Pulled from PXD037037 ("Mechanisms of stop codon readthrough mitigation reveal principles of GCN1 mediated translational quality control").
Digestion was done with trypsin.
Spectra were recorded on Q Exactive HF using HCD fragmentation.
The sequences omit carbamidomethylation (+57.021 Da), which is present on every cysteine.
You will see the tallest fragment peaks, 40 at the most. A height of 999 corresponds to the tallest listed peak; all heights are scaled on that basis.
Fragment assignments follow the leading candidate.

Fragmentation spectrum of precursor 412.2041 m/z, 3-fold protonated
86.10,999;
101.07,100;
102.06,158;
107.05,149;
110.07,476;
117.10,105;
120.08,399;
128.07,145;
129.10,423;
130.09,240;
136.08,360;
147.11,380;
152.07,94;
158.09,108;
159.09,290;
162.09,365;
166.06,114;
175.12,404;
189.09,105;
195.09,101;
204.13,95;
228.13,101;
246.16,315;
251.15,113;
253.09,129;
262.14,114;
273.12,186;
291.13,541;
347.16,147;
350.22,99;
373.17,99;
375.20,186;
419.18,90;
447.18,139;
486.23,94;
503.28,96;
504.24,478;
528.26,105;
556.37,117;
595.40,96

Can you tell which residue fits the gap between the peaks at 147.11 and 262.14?
Observed 115.03, residue mass 115.03, matched to aspartate (D).

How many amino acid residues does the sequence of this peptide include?
10 residues long.

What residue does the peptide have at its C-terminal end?
Lysine, symbol K.

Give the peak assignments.
147.11 [y1], 262.14 [y2], 503.28 [y4], 253.09 [b2], 447.18 [b4], 129.10 [y1-H2O], 130.09 [y1-NH3], 373.17 [y3-NH3], 419.18 [a4], 86.10 [Imm-L/I], 101.07 [Imm-Q], 110.07 [Imm-H], 159.09 [Imm-W]

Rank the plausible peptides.
DHGHVWIQDK, 0.99